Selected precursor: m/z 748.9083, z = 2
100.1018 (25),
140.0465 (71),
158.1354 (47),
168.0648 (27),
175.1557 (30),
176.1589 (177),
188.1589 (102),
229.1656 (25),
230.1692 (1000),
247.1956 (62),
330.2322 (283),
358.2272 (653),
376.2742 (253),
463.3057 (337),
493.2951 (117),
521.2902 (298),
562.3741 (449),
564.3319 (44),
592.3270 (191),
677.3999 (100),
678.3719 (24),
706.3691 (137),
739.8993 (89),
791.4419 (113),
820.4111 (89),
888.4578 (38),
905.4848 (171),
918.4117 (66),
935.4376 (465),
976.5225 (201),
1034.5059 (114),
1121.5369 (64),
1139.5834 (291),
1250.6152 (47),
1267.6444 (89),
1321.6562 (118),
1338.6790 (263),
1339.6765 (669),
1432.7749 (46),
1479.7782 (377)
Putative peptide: (+229.16)-QYANNDVSK(+229.16) 99%
Chemical formula: C59[13C]8H107N15[15N]2O21
Mass error: -1.1 ppm
Bonds covered: 8 of 8
From protein: Peroxisomal multifunctional enzyme type 2 (NEMVEDRAFT_v1g217427, A7STV7)
Residues: 539-547
Protein's organism: Nematostella vectensis
Order not fixed by the main ion series: none
Interpreted peaks:
y1 376.27
y2 463.31
y3 562.37
y4 677.40
y5 791.44
y6 905.48
y7 976.52
y8 1139.58
b1 358.23
b2 521.29
b3 592.33
b4 706.37
b5 820.41
b6 935.44
b7 1034.51
b8 1121.54
y6-NH3 888.46
b6-NH3 918.41
a1 330.23
a2 493.30
a3 564.33
a4 678.37
parent-H2O++ 739.90
intact tag 230.17

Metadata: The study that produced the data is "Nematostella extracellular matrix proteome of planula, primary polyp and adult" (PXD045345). The sample was sourced from Nematostella vectensis. The sample: material: decellularized mesoglea (extracellular matrix). Protein cleavage by trypsin. What were the spectra measured on? Q Exactive.